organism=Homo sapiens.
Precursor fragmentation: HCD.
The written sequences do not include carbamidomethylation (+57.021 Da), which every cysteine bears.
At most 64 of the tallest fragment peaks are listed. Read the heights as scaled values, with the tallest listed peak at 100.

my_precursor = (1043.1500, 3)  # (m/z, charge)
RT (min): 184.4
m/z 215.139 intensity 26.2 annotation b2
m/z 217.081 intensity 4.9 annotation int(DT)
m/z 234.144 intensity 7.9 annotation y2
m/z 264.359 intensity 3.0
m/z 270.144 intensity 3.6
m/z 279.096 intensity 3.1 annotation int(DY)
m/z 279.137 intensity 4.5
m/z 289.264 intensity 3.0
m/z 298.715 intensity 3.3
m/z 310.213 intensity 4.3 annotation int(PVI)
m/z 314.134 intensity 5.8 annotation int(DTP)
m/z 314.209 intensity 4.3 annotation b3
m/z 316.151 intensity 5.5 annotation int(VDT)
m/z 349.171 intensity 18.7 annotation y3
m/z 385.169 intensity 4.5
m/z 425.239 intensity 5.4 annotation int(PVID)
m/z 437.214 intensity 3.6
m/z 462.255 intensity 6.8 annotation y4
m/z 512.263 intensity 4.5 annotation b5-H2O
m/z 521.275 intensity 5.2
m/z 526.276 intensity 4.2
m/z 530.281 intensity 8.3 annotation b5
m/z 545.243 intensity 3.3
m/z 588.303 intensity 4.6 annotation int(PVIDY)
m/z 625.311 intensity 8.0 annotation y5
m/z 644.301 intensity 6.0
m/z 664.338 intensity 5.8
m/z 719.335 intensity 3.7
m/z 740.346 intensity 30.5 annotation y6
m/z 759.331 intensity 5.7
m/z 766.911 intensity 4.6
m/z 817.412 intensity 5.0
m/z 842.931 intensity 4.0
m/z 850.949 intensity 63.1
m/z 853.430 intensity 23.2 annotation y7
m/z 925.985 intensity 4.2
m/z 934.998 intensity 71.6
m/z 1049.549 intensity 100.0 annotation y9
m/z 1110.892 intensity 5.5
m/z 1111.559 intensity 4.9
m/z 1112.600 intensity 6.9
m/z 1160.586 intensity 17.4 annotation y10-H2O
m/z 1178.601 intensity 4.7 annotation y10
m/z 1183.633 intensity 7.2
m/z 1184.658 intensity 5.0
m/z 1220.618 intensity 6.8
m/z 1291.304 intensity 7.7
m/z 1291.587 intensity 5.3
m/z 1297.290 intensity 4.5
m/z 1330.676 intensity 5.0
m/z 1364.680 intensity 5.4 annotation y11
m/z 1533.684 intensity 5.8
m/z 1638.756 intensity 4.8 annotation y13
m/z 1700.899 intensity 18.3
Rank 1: TIVDTPGFGDAVDNSNCWQ[Deamidated]PVIDYIDSK
Certainty: likely, 80%
Other contenders: TIVDTPGFGDAVDNSNCWQPVIDYIDSK picked at isotope +1 (unlikely, 10%)
Either deamidation, or the instrument picked a heavier isotope.
Species: Homo sapiens; Neutral mass: 3126.428 Da